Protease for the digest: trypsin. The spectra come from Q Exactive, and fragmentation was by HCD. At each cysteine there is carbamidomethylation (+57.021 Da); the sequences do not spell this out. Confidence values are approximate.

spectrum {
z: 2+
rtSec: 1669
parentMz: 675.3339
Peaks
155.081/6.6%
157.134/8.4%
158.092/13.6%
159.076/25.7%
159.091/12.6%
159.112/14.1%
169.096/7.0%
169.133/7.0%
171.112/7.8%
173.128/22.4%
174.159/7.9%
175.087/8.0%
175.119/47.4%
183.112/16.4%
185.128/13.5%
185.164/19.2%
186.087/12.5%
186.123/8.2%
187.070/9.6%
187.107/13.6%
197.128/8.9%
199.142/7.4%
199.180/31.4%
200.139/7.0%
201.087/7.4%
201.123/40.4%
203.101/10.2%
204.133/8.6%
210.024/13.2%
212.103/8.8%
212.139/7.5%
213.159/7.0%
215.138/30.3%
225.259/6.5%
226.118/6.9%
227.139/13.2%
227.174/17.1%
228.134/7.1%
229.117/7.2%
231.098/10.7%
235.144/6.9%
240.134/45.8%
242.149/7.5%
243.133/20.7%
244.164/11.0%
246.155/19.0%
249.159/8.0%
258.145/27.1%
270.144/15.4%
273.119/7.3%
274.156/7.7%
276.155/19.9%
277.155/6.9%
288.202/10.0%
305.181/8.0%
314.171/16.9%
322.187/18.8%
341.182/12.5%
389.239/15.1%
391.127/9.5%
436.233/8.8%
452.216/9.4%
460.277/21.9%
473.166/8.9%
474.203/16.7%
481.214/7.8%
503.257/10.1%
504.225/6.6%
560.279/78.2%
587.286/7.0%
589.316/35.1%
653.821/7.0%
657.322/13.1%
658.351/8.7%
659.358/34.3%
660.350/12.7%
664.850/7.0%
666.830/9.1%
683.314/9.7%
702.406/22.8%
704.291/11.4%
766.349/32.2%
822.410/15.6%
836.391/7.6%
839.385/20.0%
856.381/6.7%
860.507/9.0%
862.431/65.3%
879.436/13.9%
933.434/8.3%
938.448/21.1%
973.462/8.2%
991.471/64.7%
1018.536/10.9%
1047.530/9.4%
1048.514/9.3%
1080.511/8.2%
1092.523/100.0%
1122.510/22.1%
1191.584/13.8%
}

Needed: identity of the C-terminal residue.
Lysine [K].

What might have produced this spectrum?
ASVTECIEAIEK (very strong)

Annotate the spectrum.
159.076 (b2+), 240.134 (b3-H2O+), 258.145 (b3+), 276.155 (y2+), 314.171 (int IEA), 341.182 (b4-H2O+), 389.239 (y3+), 391.127 (int TEC), 460.277 (y4+), 474.203 (int CIEA), 589.316 (y5+), 702.406 (y6+), 862.431 (y7+), 973.462 (y8-H2O+), 991.471 (y8+), 1092.523 (y9+), 1191.584 (y10+)

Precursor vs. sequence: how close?
Theoretical m/z 675.3345; mass error -0.9 ppm.

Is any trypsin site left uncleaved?
None.

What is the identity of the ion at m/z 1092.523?
m/z 1092.523 is assigned as y9+, that is, the last 9 residues (TECIEAIEK), charge 1+.

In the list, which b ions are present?
b2 and b3.